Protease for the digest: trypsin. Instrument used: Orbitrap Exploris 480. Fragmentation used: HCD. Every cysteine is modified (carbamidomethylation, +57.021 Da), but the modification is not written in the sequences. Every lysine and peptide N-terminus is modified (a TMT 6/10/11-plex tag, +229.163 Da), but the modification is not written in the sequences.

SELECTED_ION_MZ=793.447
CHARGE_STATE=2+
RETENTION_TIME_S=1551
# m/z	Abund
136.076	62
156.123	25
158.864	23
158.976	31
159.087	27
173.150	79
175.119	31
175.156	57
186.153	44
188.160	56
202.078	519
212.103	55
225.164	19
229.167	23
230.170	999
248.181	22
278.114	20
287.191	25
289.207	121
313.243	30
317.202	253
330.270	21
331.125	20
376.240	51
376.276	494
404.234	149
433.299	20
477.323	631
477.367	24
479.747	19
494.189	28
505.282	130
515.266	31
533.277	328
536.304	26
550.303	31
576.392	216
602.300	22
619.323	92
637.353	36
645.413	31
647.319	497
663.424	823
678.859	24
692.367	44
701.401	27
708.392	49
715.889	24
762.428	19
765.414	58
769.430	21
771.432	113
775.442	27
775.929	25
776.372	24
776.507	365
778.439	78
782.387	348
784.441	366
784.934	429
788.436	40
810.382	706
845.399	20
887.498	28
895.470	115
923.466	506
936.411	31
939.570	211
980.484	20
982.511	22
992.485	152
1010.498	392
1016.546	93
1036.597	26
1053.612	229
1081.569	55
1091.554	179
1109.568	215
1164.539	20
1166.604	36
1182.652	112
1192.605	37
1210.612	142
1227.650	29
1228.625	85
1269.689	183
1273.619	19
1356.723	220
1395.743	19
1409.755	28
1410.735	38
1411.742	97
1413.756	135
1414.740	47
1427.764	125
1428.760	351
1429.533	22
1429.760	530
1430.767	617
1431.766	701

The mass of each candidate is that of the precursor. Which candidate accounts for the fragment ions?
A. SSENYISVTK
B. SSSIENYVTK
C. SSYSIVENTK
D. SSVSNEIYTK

A, namely SSENYISVTK. Matched b and y fragment ions: 18 for A, 10 for B, 8 for C and 8 for D.

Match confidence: 85%
Lower-ranked matches: SSENYLSVTK (confidence 15%)
What each peak is (best match):
y(1) 376.276
y(2) 477.323
y(3) 576.392
y(4) 663.424
y(5) 776.507
y(6) 939.570
y(7) 1053.612
y(8) 1182.652
y(9) 1269.689
b(1) 317.202
b(2) 404.234
b(3) 533.277
b(4) 647.319
b(5) 810.382
b(6) 923.466
b(7) 1010.498
b(8) 1109.568
b(9) 1210.612
y(4)-H2O 645.413
b(3)-H2O 515.266
b(7)-H2O 992.485
b(8)-H2O 1091.554
b(9)-H2O 1192.605
a(1) 289.207
a(2) 376.240
a(3) 505.282
a(4) 619.323
a(5) 782.387
a(6) 895.470
a(8) 1081.569
p-H2O(2+) 784.441
p-NH3(2+) 784.934
int. NY 278.114
int. SEN 331.125
int. SENY 494.189
imm. Y 136.076
intact tag 230.170